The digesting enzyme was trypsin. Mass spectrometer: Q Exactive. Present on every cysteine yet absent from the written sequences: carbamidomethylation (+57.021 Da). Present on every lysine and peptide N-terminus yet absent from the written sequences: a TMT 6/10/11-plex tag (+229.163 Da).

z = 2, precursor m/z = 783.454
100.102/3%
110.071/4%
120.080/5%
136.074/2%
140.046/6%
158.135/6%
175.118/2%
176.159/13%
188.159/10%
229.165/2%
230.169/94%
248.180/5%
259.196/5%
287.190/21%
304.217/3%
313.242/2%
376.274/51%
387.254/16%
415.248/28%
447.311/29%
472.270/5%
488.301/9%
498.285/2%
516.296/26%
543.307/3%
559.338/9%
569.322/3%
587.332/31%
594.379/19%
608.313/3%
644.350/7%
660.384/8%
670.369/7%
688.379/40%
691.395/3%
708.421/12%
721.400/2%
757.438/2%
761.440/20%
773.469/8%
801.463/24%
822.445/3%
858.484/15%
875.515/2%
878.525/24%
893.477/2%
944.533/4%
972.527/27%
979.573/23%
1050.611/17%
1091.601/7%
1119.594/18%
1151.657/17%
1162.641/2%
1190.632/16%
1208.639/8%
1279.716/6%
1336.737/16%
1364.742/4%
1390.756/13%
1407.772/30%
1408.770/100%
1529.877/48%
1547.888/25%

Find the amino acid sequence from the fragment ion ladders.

Precursor m/z 783.454, charge 2+, neutral mass 1564.893 Da.

y series (read from the C-terminus; start 19.018, water plus a proton):
y1 376.274: +357.256 = K(+229.16)
y2 447.311: +71.037 = A
y3 594.379: +147.068 = F
y4 708.421: +114.042 = N
y6 878.525: +170.104 = a gap (could be A + V, or G + L/I, in either order)
y7 979.573: +101.048 = T
y8 1050.611: +71.038 = A
y9 1151.657: +101.046 = T
y10 1279.716: +128.059 = Q
MH+ - last y ion: 286.18 = G with the terminal +229.16

The b series goes from the N-terminus, and its starting value is a proton (1.007):
b1 287.190: +286.183 = G with the terminal +229.16
b2 415.248: +128.058 = Q
b3 516.296: +101.048 = T
b4 587.332: +71.036 = A
b5 688.379: +101.047 = T
b6 801.463: +113.084 = L/I
b7 858.484: +57.021 = G
b8 972.527: +114.043 = N
b9 1119.594: +147.067 = F
b10 1190.632: +71.038 = A
MH+ minus water minus the last b ion: 357.26 = K(+229.16)

The peptide comes out as GQTATLGNFAK, calculated mass 1564.898 Da. Telling L from I takes more than these masses.

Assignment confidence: 0.99
Identified fragments:
m/z 120.08: Imm-F
m/z 230.17: cleaved tag
m/z 259.20: a1
m/z 287.19: b1
m/z 376.27: y1
m/z 387.25: a2
m/z 415.25: b2
m/z 447.31: y2
m/z 488.30: a3
m/z 498.29: b3-H2O
m/z 516.30: b3
m/z 559.34: a4
m/z 569.32: b4-H2O
m/z 587.33: b4
m/z 594.38: y3
m/z 660.38: a5
m/z 670.37: b5-H2O
m/z 688.38: b5
m/z 691.40: y4-NH3
m/z 708.42: y4
m/z 773.47: a6
m/z 801.46: b6
m/z 858.48: b7
m/z 878.53: y6
m/z 944.53: a8
m/z 972.53: b8
m/z 979.57: y7
m/z 1050.61: y8
m/z 1091.60: a9
m/z 1119.59: b9
m/z 1151.66: y9
m/z 1162.64: a10
m/z 1190.63: b10
m/z 1279.72: y10